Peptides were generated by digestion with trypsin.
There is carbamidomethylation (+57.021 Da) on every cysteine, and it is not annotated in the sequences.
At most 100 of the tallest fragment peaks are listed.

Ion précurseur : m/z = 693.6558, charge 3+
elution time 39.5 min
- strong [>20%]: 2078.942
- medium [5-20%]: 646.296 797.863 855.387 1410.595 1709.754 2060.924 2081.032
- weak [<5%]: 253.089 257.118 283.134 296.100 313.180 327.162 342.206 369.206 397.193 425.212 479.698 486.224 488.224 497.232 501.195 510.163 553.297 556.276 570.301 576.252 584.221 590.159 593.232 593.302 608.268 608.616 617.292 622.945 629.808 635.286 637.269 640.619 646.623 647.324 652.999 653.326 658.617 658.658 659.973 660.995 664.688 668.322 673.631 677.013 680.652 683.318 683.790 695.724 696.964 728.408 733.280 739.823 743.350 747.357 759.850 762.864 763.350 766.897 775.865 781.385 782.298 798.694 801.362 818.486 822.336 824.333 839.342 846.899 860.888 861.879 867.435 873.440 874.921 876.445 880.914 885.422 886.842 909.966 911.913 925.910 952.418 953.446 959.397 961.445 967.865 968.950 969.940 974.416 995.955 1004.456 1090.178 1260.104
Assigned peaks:
y8^2+	479.698
y11^2+	637.269
y12	1410.595
y14^2+	797.863
y15	1709.754
y15^2+	855.387
y16^2+	911.913
y17^2+	968.950
y17^3+	646.296
y18^2+	1004.456
b3	257.118
b6	556.276
b12^2+	629.808
b14^2+	759.850
b16^2+	873.440
y18-NH3^2+	995.955
prec	2078.942
Proposed sequence: AANLDAIHDTVHEMARDEA (prob. 99%)
Modified residues: none | Monoisotopic mass: 2077.9487 Da | Precursor error: -1.5 ppm | Share of listed intensity explained: 51% | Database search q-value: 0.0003 | Termini: one end was not made by the enzyme | Residues the ladder does not order: D9-V11, E13-M14, A15-R16, D17-A19